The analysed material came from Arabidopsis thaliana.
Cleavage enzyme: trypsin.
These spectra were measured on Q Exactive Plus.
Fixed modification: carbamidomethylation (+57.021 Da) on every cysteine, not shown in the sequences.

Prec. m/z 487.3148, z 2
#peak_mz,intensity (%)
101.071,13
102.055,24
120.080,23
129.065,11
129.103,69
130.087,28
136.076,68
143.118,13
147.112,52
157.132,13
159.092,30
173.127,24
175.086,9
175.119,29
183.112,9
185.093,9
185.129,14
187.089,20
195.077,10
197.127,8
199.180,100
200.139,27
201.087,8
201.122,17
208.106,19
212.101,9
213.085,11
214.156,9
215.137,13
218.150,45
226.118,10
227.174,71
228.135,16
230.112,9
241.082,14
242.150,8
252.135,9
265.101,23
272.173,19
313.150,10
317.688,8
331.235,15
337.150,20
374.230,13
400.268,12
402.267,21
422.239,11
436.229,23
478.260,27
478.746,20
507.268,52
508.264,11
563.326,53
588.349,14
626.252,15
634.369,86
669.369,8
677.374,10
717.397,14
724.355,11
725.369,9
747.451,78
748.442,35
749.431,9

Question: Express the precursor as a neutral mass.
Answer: 972.615 Da. Working: subtract the proton mass 1.00728 from the m/z, then multiply by 2.

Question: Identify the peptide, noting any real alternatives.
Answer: LLIAYKPR - 0.99

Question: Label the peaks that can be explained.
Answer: 136.076 is imm. Y, 175.119 is y1, 199.180 is a2, 227.174 is b2, 272.173 is y2, 317.688 is y5++, 374.230 is y6++, 400.268 is y3, 563.326 is y4, 634.369 is y5, 747.451 is y6

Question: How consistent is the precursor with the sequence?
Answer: We calculate m/z 487.3133, so the error is +3.1 ppm.

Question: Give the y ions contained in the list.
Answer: y1, y2, y3, y4, y5 and y6.

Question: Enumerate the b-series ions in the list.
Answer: b2.

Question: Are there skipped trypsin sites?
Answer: No missed sites.